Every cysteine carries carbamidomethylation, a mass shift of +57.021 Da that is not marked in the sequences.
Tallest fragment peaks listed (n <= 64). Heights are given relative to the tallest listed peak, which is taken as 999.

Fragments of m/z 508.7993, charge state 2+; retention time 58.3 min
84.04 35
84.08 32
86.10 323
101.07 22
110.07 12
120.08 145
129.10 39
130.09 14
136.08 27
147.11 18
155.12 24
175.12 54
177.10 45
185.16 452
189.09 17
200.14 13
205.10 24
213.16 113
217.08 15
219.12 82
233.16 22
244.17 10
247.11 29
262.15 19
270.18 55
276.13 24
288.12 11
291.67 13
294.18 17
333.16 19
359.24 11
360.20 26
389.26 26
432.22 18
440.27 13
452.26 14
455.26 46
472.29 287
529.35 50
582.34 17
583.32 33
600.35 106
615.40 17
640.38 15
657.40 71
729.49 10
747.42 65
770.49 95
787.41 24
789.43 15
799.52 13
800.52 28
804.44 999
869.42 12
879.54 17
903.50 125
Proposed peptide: IVGFQPLSR
Estimated probability: 0.99
Calculated mass: 1015.5815 Da
Error: +2.5 ppm
Intensity explained: 79%
Backbone bonds with an ion: 7 of 8
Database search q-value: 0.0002
Protein: Uncharacterized protein (KIW84_015369, A0A9D5BQC6)
Taxon: Pisum sativum
Order not shown by the fragments: P6-L7
What each peak is: y_1 at 175.12; y_2 at 262.15; y_4 at 472.29; y_5 at 600.35; y_6 at 747.42; y_7 at 804.44; y_8 at 903.50; y_8^2 at 452.26; b_2 at 213.16; b_3 at 270.18; y_4-NH3 at 455.26; y_5-H2O at 582.34; y_5-NH3 at 583.32; y_5-H2O^2 at 291.67; y_7-NH3 at 787.41; a_2 at 185.16; int GF-CO at 177.10; int GF at 205.10; int FQ at 276.13; int GFQ at 333.16; int VGFQ at 432.22; immonium Q-NH3 at 84.04; immonium L/I at 86.10; immonium Q at 101.07; immonium F at 120.08

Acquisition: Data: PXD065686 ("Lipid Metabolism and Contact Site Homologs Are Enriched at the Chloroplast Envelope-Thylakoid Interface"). The sample comes from Lathyrus oleraceus. Recorded for this sample: material: chloroplast membrane fraction; extract: sucrose gradient membrane fraction, in-gel tryptic digest. The sample was digested using trypsin. Note that the instrument was Orbitrap Eclipse.